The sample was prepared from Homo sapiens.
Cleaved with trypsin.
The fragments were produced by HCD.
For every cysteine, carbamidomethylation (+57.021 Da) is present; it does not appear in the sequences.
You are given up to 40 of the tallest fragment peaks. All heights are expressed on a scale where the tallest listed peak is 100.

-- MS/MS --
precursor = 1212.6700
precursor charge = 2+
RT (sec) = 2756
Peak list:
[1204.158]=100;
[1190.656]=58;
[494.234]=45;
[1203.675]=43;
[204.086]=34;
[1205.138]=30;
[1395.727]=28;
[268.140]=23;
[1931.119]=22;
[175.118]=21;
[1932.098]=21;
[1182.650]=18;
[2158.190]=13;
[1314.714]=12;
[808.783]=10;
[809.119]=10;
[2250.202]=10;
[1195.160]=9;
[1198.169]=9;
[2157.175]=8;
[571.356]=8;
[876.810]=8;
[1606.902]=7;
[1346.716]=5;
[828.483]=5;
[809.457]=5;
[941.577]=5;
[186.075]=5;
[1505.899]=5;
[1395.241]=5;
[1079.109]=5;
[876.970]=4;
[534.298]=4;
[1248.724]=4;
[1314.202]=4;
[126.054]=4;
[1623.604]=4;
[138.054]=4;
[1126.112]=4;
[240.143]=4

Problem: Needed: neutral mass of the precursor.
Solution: 2423.325 Da, where the mass equals 2 times (m/z − 1.00728).

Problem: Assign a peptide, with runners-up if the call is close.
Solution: [Gln->pyro-Glu]-QRPEPQVTGTVGLHLGVTPSVIR (confidence 99%)

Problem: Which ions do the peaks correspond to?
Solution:
175.12: y1
240.14: a2
268.14: b2
494.23: b4
571.36: y5
828.48: y8
876.97: b17++
941.58: y9
1079.11: y21++
1203.68: precursor-H2O++
1204.16: precursor-NH3++
1248.72: y12
1346.72: b13
1505.90: y15
1606.90: y16
1931.12: y19
2157.18: y21
2158.19: y21 13C
2250.20: b22

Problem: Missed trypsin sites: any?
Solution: Missed cleavages: none.

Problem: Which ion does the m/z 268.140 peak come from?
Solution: That's b2 at m/z 268.140, in other words the first 2 residues (QR), charge 1+.